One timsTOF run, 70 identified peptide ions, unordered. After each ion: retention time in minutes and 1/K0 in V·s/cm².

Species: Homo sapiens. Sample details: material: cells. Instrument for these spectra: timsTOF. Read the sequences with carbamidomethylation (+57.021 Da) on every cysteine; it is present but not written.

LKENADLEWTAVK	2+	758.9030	38.2	1.034
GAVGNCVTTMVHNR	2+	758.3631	23.3	1.072
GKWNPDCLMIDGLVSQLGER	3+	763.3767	79.5	0.930
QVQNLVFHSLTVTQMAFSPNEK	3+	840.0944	72.3	0.969
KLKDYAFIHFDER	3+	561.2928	39.8	0.862
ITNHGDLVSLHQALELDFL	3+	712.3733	81.2	0.892
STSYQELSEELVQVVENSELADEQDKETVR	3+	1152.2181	85.5	1.113
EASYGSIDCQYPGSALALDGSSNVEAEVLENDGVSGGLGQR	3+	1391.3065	78.7	1.197
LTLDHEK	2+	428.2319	9.2	0.805
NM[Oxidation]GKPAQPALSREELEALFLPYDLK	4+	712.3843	77.3	0.979
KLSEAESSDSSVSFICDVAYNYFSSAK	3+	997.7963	81.9	1.056
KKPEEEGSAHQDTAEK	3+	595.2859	5.9	0.836
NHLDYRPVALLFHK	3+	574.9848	48.5	0.911
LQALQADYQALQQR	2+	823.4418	46.5	1.072
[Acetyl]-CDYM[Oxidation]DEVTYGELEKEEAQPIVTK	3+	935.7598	42.3	1.117
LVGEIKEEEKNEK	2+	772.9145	9.6	1.084
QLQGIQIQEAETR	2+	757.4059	35.8	1.042
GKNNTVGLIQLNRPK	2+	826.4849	27.2	1.073
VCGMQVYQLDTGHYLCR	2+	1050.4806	51.7	1.227
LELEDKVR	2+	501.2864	19.6	0.868
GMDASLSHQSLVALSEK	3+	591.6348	44.6	0.885
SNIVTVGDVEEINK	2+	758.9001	39.9	1.103
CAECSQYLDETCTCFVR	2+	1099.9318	47.0	1.199
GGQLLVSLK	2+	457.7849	42.9	0.821
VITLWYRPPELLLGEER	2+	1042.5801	79.8	1.257
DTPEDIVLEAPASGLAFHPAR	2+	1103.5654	71.6	1.274
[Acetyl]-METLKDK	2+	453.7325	22.1	0.815
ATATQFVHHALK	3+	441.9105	18.0	0.760
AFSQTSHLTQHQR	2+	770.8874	8.2	1.044
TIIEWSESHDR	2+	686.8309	31.9	0.981
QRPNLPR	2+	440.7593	8.7	0.840
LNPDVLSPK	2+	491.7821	34.9	0.857
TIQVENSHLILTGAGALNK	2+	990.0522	50.3	1.202
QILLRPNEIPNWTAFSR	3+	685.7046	71.5	0.883
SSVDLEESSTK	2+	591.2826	13.8	0.891
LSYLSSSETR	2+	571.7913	24.0	0.909
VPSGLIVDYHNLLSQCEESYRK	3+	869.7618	62.0	1.059
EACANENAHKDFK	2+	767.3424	7.2	1.049
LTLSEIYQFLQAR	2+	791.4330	88.5	1.048
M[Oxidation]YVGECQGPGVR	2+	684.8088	17.3	0.947
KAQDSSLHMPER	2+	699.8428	11.7	0.990
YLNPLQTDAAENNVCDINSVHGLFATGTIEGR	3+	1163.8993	74.6	1.142
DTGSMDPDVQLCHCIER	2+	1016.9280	40.2	1.155
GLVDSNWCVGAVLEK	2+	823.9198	68.6	1.069
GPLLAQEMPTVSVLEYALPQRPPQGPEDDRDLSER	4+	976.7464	79.7	1.075
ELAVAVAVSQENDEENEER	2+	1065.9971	42.7	1.188
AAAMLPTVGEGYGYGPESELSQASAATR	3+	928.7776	66.0	0.991
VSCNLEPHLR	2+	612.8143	22.5	0.957
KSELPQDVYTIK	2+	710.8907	34.0	1.007
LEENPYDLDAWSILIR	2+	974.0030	87.4	1.157
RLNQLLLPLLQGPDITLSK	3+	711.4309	83.0	0.891
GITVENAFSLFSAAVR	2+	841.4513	87.1	1.082
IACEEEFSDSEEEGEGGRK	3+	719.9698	19.5	0.950
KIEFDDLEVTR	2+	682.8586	44.6	0.994
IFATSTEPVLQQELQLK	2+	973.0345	67.6	1.178
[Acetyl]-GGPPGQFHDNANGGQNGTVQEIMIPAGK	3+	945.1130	51.1	0.999
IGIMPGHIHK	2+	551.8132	19.6	0.901
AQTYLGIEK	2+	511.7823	28.7	0.861
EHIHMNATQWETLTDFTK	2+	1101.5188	57.2	1.231
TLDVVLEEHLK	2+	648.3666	47.1	1.006
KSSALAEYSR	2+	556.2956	10.6	0.900
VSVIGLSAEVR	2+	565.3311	49.4	0.904
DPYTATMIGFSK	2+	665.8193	55.7	0.968
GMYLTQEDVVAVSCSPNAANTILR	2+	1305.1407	70.0	1.344
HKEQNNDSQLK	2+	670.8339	3.7	0.952
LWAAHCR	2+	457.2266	11.0	0.830
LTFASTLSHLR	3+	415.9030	48.4	0.787
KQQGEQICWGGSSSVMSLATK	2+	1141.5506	51.3	1.257
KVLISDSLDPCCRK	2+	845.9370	27.4	1.085
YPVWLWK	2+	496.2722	68.9	0.819